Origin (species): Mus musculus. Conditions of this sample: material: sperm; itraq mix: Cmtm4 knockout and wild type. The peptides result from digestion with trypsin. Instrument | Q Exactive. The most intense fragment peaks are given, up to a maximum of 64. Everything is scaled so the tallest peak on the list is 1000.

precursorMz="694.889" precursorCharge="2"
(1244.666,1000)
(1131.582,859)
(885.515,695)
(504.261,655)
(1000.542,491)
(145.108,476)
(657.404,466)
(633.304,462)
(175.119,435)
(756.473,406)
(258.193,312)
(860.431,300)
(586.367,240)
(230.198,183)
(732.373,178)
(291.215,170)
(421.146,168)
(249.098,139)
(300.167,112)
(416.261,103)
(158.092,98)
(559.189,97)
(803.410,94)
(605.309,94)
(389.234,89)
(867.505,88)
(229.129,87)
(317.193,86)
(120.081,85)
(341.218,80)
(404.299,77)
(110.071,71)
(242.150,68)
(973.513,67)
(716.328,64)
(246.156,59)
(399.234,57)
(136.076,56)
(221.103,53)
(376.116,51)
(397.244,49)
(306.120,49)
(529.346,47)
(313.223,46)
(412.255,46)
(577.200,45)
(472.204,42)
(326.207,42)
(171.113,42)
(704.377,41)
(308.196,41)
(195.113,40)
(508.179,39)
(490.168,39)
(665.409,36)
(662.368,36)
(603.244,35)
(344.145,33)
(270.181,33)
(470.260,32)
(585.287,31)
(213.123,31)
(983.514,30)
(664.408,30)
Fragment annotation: 1131.582 is y11, 885.515 is y9, 504.261 is b3, 1000.542 is y10, 145.108 is cleaved tag, 657.404 is y7, 633.304 is b4, 175.119 is y1, 756.473 is y8, 258.193 is b1, 860.431 is b7, 586.367 is y6, 230.198 is a1, 732.373 is b5, 300.167 is y3-NH3, 416.261 is y4, 158.092 is y1-NH3, 803.410 is b6, 605.309 is a4, 389.234 is b2, 867.505 is y9-H2O, 229.129 is y2-NH3, 317.193 is y3, 341.218 is int. VAGI, 242.150 is int. AGI, 973.513 is b8, 246.156 is y2, 399.234 is y4-NH3, 376.116 is int. MDE, 529.346 is y5, 171.113 is int. VA, 704.377 is a5, 344.145 is int. DEV, 270.181 is int. GIV, 983.514 is y10-NH3
Best hit: (itraq4)-LMDEVAGIVAAR - confident
PTMs: an iTRAQ 4-plex tag on the N-terminus | Chemical formula: C57[13C]3H105N16[15N]O18S | Theoretical neutral mass: 1387.7615 Da | Bonds covered: 11 of 11 | Source protein: Cytosolic acyl coenzyme A thioester hydrolase (Acot7, Q91V12) | Protein's organism: Mus musculus | Observed mass: 1387.763 Da | Residues the ladder does not order: none